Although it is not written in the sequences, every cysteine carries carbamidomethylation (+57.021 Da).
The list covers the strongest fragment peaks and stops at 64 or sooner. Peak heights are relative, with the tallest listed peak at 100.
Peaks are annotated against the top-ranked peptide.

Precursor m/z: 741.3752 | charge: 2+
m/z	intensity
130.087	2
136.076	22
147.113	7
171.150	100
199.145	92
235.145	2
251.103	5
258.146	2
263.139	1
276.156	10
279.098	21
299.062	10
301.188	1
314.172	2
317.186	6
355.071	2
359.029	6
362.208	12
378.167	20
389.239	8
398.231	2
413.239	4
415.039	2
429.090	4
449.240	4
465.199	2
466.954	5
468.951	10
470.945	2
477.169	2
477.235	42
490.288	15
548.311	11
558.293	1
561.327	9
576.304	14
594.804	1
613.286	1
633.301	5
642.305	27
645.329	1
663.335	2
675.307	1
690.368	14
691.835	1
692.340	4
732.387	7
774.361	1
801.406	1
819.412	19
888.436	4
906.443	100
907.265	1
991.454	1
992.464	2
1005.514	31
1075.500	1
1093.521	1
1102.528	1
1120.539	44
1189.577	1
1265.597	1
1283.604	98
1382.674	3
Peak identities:
147.113: y(1)
276.156: y(2)
389.239: y(3)
490.288: y(4)
561.327: y(5)
690.368: y(6)
819.412: y(7)
906.443: y(8)
1005.514: y(9)
1120.539: y(10)
1283.604: y(11)
642.305: y(11)(2+)
1382.674: y(12)
691.835: y(12)(2+)
199.145: b(2)
362.208: b(3)
477.235: b(4)
576.304: b(5)
663.335: b(6)
992.464: b(9)
130.087: y(1)-NH3
258.146: y(2)-H2O
801.406: y(7)-H2O
888.436: y(8)-H2O
1102.528: y(10)-H2O
1265.597: y(11)-H2O
633.301: y(11)-H2O(2+)
558.293: b(5)-H2O
645.329: b(6)-H2O
774.361: b(7)-H2O
1075.500: b(10)-H2O
171.150: a(2)
449.240: a(4)
548.311: a(5)
235.145: int. VY-CO
251.103: int. YD-CO
263.139: int. VY
279.098: int. YD
378.167: int. VYD
465.199: int. YDVS
136.076: immonium Y
Match: VVYDVSEEATIEK, probability 0.99
Modified residues: none
Theoretical neutral mass: 1480.7297 Da
Precursor error: +4.1 ppm
Cleavages seen: 12 of 12
From protein: Mitochondrial Rho GTPase 2 (RHOT2, Q8IXI1)
Location: 80-92
Observed mass: 1480.736 Da

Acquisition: Sample organism: Homo sapiens. These are HCD spectra.